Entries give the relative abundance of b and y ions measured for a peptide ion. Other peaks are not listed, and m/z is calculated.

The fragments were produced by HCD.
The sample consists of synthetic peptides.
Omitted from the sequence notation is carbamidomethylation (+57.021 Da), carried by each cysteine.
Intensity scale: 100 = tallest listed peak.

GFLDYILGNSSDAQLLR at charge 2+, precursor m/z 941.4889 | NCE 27
175.1190 7 y1
205.0972 10 b2
288.2030 6 y2
318.1812 7 b3
401.2871 6 y3
433.2082 14 b4
529.3456 4 y4
587.3148 2 y11^2+
596.2715 24 b5
600.3828 12 y5
709.3555 26 b6
715.4097 6 y6
725.3884 1 y13^2+
802.4418 11 y7
822.4396 9 b7
879.4611 2 b8
889.4738 17 y8
1003.5167 20 y9
1060.5382 100 y10
1173.6222 75 y11
1286.7063 25 y12
1449.7697 6 y13
1564.7965 5 y14

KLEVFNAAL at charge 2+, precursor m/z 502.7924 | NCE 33
132.1019 100 y1
203.1390 48 y2
242.1863 6 b2
274.1761 2 y3
309.1865 6 b5^2+
366.2080 17 b6^2+
371.2289 12 b3
401.7265 15 b7^2+
470.2973 40 b4
617.3657 35 b5
731.4086 65 b6
802.4457 78 b7
873.4828 22 b8

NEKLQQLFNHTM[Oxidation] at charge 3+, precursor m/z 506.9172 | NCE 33
166.0532 26 y1
244.0928 14 b2
267.1009 21 y2
307.1689 9 b5^2+
333.1392 13 y5^2+
371.1981 8 b6^2+
372.1878 5 b3
389.6812 4 y6^2+
404.1598 38 y3
485.2718 16 b4
518.2028 51 y4
613.3304 23 b5
638.3293 12 y10^2+
665.2712 100 y5
702.8506 3 y11^2+
741.3890 19 b6
778.3552 27 y6
854.4730 2 b7
906.4138 5 y7
1034.4724 2 y8
1147.5564 2 y9

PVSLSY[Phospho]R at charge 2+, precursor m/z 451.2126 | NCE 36
175.1190 22 y1
197.1284 25 b2
284.1605 6 b3
418.1486 3 y2
505.1806 16 y3
618.2647 14 y4
705.2968 100 y5
804.3652 32 y6

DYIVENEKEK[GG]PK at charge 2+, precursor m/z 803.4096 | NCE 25
244.1656 70 y2
279.0975 84 b2
392.1816 86 b3
486.3035 25 y3
491.2500 25 b4
558.2882 21 y8^2+
607.8224 83 y9^2+
615.3461 11 y4
620.2926 16 b5
664.3644 70 y10^2+
743.4410 37 y5
745.8961 51 y11^2+
986.5266 68 y7
1115.5691 100 y8
1120.5157 25 b9
1214.6376 93 y9
1362.6536 77 b10

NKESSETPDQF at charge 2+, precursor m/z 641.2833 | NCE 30
166.0863 32 y1
243.1452 14 b2
294.1448 29 y2
372.1878 16 b3
388.6747 5 b7^2+
409.1718 6 y3
459.2198 18 b4
494.7145 4 b9^2+
506.2245 93 y4
546.2518 7 b5
558.7438 8 b10^2+
607.2722 26 y5
675.2944 31 b6
776.3421 100 b7
873.3948 4 b8
988.4218 35 b9
1116.4803 16 b10

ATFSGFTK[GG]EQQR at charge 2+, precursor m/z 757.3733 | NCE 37
173.0921 26 b2
175.1190 38 y1
303.1775 14 y2
320.1605 4 b3
431.2361 36 y3
452.2358 6 y6^2+
525.7700 7 y7^2+
542.2589 4 b9^2+
554.2807 3 y8^2+
560.2787 51 y4
597.7968 3 y9^2+
802.4166 51 y5
903.4643 89 y6
1050.5327 38 y7
1107.5542 87 y8
1194.5862 100 y9
1341.6545 24 y10

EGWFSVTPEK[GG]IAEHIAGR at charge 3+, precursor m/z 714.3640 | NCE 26
175.1190 2 y1
187.0713 1 b2
232.1404 3 y2
277.1639 2 y5^2+
303.1775 5 y3
373.1506 29 b3
416.2616 3 y4
520.2191 6 b4
553.3205 6 y5
554.8147 2 y9^2+
607.2511 3 b5
619.3360 3 y10^2+
667.8624 71 y11^2+
682.3631 5 y6
718.3862 100 y12^2+
753.4002 7 y7
767.9205 40 y13^2+
807.3672 1 b7
811.4365 98 y14^2+
866.4843 4 y8
884.9706 74 y15^2+
978.0103 3 y16^2+
1006.5211 2 y17^2+
1334.7175 3 y11